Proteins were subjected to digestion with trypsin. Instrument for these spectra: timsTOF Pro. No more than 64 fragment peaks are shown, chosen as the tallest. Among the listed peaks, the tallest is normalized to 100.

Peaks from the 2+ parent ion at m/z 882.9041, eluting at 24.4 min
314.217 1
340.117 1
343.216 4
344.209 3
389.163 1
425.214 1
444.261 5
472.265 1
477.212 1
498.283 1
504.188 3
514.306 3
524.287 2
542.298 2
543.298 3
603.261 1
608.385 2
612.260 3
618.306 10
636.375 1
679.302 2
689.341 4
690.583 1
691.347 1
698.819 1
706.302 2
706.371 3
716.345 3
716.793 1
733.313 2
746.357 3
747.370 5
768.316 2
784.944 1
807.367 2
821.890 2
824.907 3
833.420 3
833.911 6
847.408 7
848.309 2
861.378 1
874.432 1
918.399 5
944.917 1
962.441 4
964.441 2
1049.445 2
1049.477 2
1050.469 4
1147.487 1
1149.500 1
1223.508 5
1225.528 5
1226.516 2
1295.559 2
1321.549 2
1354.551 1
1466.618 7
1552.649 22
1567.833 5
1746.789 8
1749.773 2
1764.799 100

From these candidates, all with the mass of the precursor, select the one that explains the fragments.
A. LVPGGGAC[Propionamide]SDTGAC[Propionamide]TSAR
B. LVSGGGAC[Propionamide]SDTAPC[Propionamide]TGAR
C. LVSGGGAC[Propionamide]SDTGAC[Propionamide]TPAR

C - LVSGGGAC[Propionamide]SDTGAC[Propionamide]TPAR. The b and y ions that match come to 1 for A, 11 for B and 16 for C.

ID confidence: 0.99
What each peak is:
m/z 444.261: y4
m/z 618.306: y5
m/z 689.341: y6
m/z 746.357: y7
m/z 847.408: y8
m/z 962.441: y9
m/z 1049.477: y10
m/z 1223.508: y11
m/z 612.260: y11++
m/z 733.313: y15++
m/z 1552.649: y16
m/z 542.298: b7
m/z 716.345: b8
m/z 918.399: b10
m/z 1147.487: b13
m/z 1321.549: b14
m/z 603.261: y11-H2O++
m/z 768.316: y16-NH3++
m/z 524.287: b7-H2O
m/z 1764.799: precursor